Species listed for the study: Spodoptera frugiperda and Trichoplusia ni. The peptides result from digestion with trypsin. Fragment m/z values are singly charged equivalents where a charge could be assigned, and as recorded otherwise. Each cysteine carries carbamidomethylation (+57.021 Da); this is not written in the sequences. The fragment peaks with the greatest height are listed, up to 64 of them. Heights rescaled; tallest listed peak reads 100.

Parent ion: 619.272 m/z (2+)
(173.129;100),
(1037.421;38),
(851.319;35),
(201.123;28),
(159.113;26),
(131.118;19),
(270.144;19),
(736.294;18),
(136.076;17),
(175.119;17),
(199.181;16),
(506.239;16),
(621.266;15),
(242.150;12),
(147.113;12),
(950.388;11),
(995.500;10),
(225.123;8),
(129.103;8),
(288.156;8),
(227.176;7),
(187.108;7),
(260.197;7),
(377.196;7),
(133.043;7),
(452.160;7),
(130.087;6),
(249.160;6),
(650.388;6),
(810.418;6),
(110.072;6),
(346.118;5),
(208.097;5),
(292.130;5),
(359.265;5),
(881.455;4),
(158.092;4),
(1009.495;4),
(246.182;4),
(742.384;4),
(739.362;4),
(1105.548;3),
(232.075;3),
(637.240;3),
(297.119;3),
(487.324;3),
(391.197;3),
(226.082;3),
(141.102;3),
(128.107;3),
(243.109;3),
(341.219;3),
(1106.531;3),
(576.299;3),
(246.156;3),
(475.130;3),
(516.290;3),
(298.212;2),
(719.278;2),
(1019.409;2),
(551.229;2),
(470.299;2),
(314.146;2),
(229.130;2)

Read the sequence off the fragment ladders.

The precursor is at m/z 619.272, its charge is 2+, and its neutral mass is 1236.529 Da.

y ladder (C-terminus first), start = water + proton (19.018):
y1 175.119: +156.101 = R
y2 246.156: +71.037 = A
y3 377.196: +131.040 = M
y4 506.239: +129.043 = E
y5 621.266: +115.027 = D
y6 736.294: +115.028 = D
y7 851.319: +115.025 = D
y8 950.388: +99.069 = V
y9 1037.421: +87.033 = S
From the last y ion up to MH+: 200.12 = a gap that fits L/I + S, or T + V (order open)

b series, N-terminal residue first, counted from a proton (1.007):
b2 201.123: +200.116 = a gap that fits L/I + S, or T + V (order open)
b3 288.156: +87.033 = S

That gives [gap 200.116]SVDDDEMAR; these steps do not settle the rest.

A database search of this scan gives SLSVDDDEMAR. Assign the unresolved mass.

200.116 = SL (calculated 200.116)
Total: 1236.529 Da calculated, 1236.529 Da from the precursor.

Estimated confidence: 99%
Fragment matches: {"158.092": "y_1-NH3", "159.113": "int SV-CO", "173.129": "a_2", "175.119": "y_1", "187.108": "int SV", "201.123": "b_2", "229.130": "y_2-NH3", "246.156": "y_2", "270.144": "b_3-H2O", "288.156": "b_3", "377.196": "y_3", "475.130": "int DDDE", "506.239": "y_4", "621.266": "y_5", "736.294": "y_6", "851.319": "y_7", "950.388": "y_8", "1019.409": "y_9-H2O", "1037.421": "y_9"}